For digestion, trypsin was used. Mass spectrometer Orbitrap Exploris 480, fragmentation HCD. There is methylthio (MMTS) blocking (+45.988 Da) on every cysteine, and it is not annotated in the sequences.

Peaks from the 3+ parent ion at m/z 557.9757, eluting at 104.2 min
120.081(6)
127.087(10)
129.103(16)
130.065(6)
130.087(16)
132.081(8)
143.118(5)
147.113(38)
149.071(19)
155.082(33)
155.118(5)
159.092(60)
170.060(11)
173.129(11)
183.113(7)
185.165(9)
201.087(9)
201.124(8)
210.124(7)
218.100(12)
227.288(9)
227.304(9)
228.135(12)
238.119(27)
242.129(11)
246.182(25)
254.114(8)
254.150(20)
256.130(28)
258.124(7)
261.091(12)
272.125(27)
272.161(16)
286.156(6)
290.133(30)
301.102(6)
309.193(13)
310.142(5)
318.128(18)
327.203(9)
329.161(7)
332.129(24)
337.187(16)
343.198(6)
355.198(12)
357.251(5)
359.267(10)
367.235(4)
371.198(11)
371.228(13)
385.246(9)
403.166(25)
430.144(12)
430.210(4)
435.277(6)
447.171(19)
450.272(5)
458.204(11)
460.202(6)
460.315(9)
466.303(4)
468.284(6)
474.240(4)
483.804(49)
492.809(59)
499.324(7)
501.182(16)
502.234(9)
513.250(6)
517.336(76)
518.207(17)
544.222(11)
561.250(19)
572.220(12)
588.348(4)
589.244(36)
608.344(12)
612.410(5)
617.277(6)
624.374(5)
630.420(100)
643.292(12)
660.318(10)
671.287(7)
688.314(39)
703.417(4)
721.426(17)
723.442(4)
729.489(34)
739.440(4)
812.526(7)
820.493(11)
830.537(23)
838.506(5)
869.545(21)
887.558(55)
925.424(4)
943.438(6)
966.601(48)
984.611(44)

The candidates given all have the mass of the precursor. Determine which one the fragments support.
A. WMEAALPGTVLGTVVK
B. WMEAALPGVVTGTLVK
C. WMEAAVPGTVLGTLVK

C (WMEAAVPGTVLGTLVK). Matched ions (b and y): 7 for A, 9 for B and 17 for C.

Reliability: 0.99
Identified fragments:
127.087	int. PG-CO
129.103	y1-H2O
130.087	y1-NH3
147.113	y1
155.082	int. PG
159.092	W immonium
173.129	int. TV-CO
183.113	int. TV-H2O
201.087	int. EA
201.124	int. TV
238.119	int. PGT-H2O
246.182	y2
254.114	int. EAA-H2O
254.150	int. VPG
256.130	int. PGT
261.091	int. ME
272.125	int. EAA
272.161	int. LGT
290.133	a2
318.128	b2
332.129	int. MEA
355.198	int. VPGT
359.267	y3
371.228	int. GTVL
385.246	int. LGTL
403.166	int. MEAA
435.277	y9-H2O++
447.171	b3
460.315	y4
468.284	int. PGTVL
483.804	y10-H2O++
492.809	y10++
499.324	y5-H2O
517.336	y5
518.207	b4
561.250	a5
589.244	b5
612.410	y6-H2O
630.420	y6
660.318	a6
688.314	b6
729.489	y7
812.526	y8-H2O
830.537	y8
869.545	y9-H2O
887.558	y9
925.424	b9-H2O
943.438	b9
966.601	y10-H2O
984.611	y10